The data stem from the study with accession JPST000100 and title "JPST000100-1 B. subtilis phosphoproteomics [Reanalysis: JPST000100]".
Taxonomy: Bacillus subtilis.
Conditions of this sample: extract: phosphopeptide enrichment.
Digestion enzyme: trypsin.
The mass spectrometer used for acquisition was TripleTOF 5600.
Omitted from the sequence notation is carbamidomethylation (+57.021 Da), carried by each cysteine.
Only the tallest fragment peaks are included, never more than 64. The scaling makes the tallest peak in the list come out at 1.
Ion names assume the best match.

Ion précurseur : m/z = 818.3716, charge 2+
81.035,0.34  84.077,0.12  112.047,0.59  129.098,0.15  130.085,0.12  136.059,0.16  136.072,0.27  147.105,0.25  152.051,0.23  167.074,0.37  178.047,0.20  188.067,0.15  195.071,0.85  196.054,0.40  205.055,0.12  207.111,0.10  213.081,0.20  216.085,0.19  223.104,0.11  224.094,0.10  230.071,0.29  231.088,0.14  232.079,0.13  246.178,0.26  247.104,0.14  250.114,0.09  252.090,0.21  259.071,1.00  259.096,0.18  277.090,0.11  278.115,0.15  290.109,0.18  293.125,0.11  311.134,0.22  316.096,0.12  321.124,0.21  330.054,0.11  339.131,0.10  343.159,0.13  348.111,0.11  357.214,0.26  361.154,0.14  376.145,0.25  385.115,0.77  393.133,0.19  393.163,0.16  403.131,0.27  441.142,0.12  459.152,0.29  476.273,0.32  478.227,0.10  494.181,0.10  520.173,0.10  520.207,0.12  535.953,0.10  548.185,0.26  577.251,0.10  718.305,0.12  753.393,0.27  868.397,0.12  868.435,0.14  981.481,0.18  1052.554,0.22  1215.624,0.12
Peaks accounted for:
y2: 246.178
y4: 476.273
y7: 868.397
y8: 981.481
b2: 277.090
y1-NH3: 130.085
y3-H2O: 357.214
b2-H2O: 259.071
b3-H2O: 316.096
b4-H2O: 403.131
immonium Y: 136.072
Peptide: EM(ox)GSYALDNYTEVK
Conf.: fairly confident, 90%
Calculated monoisotopic mass: 1634.7134 Da | Error: +9.3 ppm | Bond coverage: 5 of 13 | Protein: Putative aldehyde dehydrogenase DhaS (dhaS, O34660) | Location: 474-487 | Taxon: Bacillus subtilis | Precursor neutral mass: 1634.729 Da | Residues the ladder does not order: E1-M2, G3-A6, D8-Y10, T11-E12, V13-K14